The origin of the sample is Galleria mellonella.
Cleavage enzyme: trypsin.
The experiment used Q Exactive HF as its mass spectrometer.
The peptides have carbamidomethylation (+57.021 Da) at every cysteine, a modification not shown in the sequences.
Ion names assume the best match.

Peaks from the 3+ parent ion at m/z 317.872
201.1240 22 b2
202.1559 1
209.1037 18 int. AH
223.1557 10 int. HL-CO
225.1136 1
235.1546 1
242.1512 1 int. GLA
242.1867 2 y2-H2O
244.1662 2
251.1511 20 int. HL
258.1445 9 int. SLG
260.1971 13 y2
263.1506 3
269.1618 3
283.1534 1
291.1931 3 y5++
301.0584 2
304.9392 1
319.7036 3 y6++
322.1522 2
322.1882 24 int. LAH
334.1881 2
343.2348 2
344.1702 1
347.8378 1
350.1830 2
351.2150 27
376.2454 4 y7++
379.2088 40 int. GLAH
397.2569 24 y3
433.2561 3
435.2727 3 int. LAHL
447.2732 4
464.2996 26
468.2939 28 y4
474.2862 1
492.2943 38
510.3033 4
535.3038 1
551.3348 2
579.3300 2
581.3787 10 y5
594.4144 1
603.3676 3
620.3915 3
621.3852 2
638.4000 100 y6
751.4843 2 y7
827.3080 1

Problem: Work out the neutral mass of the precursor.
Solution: (m/z − 1.00728) × 3 = 950.594 Da.

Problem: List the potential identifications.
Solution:
  ISLGLAHLK | firm

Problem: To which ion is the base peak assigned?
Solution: m/z 638.4000, ion y6, the last 6 residues (GLAHLK), charge 1+.

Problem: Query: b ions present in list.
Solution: b2.

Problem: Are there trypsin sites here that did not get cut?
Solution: None present.

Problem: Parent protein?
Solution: Carboxylic ester hydrolase (LOC113510373, A0A6J1W9F9), residues 454 to 462.